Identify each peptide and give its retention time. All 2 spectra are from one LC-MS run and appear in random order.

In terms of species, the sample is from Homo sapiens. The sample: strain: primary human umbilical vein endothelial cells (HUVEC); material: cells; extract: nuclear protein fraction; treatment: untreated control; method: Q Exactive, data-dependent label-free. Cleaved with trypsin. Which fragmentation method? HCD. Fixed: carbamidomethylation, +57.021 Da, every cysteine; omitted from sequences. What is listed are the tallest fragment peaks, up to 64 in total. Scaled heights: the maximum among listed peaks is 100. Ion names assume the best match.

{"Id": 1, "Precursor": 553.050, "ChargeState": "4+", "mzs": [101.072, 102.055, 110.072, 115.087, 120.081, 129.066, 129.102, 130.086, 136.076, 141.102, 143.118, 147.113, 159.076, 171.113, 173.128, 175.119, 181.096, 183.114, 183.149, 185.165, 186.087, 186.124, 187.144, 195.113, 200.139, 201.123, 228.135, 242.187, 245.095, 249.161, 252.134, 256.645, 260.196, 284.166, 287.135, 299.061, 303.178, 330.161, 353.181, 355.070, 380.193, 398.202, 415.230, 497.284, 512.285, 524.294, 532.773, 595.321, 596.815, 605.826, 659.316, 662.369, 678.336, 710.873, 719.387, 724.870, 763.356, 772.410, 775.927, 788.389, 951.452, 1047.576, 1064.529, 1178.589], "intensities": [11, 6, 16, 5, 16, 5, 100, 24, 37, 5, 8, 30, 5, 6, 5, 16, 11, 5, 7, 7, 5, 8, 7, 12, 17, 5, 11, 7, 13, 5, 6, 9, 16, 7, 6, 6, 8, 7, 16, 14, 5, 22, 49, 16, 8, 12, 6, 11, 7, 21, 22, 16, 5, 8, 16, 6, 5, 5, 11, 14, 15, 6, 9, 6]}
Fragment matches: [(147.113, "y1"), (260.196, "y2"), (1047.576, "y9"), (524.294, "y9^2+"), (605.826, "y10^2+"), (662.369, "y11^2+"), (719.387, "y12^2+"), (775.927, "y13^2+"), (415.230, "b4"), (512.285, "b5"), (256.645, "b5^2+"), (659.316, "b6"), (330.161, "b6^2+"), (772.410, "b7"), (129.102, "y1-18"), (130.086, "y1-17"), (242.187, "y2-18"), (596.815, "y10-18^2+"), (710.873, "y12-17^2+"), (398.202, "b4-17"), (595.321, "b6-64"), (159.076, "internal TG"), (186.087, "internal GQ"), (186.124, "internal GK"), (200.139, "internal IN-28"), (228.135, "internal IN"), (245.095, "internal PM[Oxidation]"), (287.135, "internal TGQ"), (101.072, "imm. Q"), (102.055, "imm. E"), (136.076, "imm. Y")]
Sequence: KTGQPM[Oxidation]INLYTDRETGKLK, strong, 90%
RT: 19.8 min

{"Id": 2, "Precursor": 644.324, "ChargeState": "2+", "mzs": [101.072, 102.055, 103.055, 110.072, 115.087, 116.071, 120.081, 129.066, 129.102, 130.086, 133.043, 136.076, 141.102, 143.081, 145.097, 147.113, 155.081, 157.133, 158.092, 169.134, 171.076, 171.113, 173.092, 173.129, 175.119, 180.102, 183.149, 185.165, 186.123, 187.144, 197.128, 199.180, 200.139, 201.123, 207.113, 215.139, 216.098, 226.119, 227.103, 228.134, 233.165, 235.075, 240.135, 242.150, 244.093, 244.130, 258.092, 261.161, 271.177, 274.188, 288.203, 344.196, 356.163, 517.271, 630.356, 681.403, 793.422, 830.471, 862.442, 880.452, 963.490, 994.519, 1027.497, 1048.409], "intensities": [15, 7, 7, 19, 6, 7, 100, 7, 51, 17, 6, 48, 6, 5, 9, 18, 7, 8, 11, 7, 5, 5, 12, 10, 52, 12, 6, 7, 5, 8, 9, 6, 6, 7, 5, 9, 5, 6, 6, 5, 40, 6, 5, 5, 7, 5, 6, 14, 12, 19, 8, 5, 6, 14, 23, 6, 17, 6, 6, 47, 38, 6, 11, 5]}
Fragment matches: [(175.119, "y1"), (274.188, "y2"), (517.271, "y4"), (630.356, "y5"), (793.422, "y6"), (880.452, "y7"), (1027.497, "y8"), (261.161, "b2"), (158.092, "y1-17"), (862.442, "y7-18"), (963.490, "y8-64"), (344.196, "b3-64"), (233.165, "a2"), (200.139, "internal LN-28"), (216.098, "internal NE-28"), (228.134, "internal LN"), (235.075, "internal M[Oxidation]S"), (244.093, "internal NE"), (102.055, "imm. E"), (120.081, "imm. F"), (136.076, "imm. Y")]
Sequence: FLM[Oxidation]SYLNEVR, very strong, 99%
RT: 100.3 min